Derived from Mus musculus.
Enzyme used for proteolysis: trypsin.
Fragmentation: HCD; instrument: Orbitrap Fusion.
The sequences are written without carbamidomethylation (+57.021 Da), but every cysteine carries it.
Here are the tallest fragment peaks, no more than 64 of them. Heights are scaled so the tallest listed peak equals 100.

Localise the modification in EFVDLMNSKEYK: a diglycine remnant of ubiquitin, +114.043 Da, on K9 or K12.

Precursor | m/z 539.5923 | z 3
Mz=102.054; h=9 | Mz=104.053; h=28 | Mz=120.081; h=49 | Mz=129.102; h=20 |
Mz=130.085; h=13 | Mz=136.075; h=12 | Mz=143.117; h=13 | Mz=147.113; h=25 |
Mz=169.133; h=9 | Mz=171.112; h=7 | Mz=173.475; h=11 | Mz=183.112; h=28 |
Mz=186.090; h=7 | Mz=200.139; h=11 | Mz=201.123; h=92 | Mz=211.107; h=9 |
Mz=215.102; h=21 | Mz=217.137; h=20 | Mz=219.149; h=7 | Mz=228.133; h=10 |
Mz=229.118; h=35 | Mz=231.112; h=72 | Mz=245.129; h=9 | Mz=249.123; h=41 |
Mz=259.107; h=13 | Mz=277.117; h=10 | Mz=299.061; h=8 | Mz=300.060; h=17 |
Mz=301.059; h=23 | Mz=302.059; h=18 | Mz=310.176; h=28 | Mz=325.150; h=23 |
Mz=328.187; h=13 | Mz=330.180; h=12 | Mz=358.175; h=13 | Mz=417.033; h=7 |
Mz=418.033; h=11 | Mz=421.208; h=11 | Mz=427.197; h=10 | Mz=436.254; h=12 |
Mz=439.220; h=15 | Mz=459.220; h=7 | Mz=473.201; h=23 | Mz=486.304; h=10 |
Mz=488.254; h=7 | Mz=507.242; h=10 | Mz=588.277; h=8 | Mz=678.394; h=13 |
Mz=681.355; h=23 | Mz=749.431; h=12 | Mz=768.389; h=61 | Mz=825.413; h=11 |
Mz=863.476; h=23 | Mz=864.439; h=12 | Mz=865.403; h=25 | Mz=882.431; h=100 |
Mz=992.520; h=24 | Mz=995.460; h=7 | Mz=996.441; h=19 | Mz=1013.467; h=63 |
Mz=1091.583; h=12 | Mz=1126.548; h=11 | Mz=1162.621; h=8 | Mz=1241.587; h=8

The modified residue is K9: EFVDLMNSK[GG]EYK. It is K9, and not K12, that fits y1 at 147.113, y2 at 310.176 and y3 at 439.220.

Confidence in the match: near certain, 99%
Interpreted peaks:
mz,ion
102.05,a1
104.05,Imm-M
120.08,Imm-F
129.10,y1-18
130.09,y1-17
136.08,Imm-Y
147.11,y1
201.12,int(DL-28)
211.11,y3-18(2+)
215.10,int(VD)
217.14,int(LM-28)
229.12,int(DL)
245.13,int(LM)
249.12,a2
259.11,b2-18
277.12,b2
310.18,y2
328.19,int(VDL)
358.18,b3-18
421.21,y3-18
439.22,y3
459.22,int(SK[GG]E)
473.20,b4-18
507.24,y7(2+)
681.36,y4
768.39,y5
865.40,y6-17
882.43,y6
995.46,y7-18
996.44,y7-17
1013.47,y7
1126.55,y8
1241.59,y9